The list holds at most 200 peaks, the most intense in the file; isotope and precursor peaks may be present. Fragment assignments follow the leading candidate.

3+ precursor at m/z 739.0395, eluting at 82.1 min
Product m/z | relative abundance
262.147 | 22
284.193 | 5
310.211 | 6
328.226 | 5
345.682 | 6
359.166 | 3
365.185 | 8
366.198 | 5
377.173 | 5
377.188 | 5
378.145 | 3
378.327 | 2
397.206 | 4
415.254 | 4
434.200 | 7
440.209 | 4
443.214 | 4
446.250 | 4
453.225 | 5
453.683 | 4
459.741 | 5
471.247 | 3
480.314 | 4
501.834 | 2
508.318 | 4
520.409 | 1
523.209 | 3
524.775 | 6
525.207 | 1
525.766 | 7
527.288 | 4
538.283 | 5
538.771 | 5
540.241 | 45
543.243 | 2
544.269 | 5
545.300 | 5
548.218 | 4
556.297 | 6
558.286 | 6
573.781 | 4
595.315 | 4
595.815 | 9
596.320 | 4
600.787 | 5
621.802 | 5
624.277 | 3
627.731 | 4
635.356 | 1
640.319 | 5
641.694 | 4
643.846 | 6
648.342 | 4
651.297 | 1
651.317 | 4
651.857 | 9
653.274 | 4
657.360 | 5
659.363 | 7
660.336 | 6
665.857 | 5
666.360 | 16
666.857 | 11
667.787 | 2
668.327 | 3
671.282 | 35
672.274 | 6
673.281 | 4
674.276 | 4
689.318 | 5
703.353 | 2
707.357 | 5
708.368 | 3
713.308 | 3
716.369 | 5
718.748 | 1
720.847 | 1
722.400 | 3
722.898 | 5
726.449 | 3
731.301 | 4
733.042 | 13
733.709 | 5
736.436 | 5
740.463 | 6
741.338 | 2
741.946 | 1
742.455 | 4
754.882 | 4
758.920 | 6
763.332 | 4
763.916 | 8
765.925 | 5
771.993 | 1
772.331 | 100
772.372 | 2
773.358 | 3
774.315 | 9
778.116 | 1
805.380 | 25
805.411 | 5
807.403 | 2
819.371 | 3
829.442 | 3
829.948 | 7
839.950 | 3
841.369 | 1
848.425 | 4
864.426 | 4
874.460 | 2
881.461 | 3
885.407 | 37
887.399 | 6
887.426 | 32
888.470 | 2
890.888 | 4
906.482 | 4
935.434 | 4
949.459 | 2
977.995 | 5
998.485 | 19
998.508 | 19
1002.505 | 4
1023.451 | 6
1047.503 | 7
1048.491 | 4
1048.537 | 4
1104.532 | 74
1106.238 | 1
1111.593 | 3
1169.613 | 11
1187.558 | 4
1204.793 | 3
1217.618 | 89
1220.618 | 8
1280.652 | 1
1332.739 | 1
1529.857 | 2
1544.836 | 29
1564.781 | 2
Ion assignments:
| m/z | ion |
|---|---|
| 262.147 | y2 |
| 377.173 | y3 |
| 540.241 | y4 |
| 671.282 | y5 |
| 772.331 | y6 |
| 885.407 | y7 |
| 443.214 | y7(2+) |
| 998.508 | y8 |
| 1111.593 | y9 |
| 556.297 | y9(2+) |
| 345.682 | b6(2+) |
| 805.380 | b7 |
| 459.741 | b8(2+) |
| 1047.503 | b9 |
| 1104.532 | b10 |
| 1217.618 | b11 |
| 665.857 | b12(2+) |
| 722.400 | b13(2+) |
| 1544.836 | b14 |
| 359.166 | y3-18 |
| 523.209 | y4-17 |
| 653.274 | y5-18 |
| 434.200 | y7-18(2+) |
| 640.319 | y11-18(2+) |
| 754.882 | y13-17(2+) |
| 600.787 | b11-17(2+) |
| 763.916 | b14-18(2+) |
| 829.442 | b15-18(2+) |
| 733.042 | prec-18(3+) |
| 310.211 | internal LLT-18 |
| 328.226 | internal LLT |
| 471.247 | internal LDIE |
| 722.898 | b13(2+) iso1 |
Assignment: IHNPDLDIEGLLLTMYDSR 0.99
Modifications: none; Formula: C97H155N25O32S; Calculated monoisotopic mass: 2214.0991 Da

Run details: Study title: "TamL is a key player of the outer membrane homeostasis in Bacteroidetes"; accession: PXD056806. The origin of the sample is Flavobacterium johnsoniae. Sample details: medium: CYE medium. Digestion protease: trypsin. Acquisition was done on timsTOF Pro.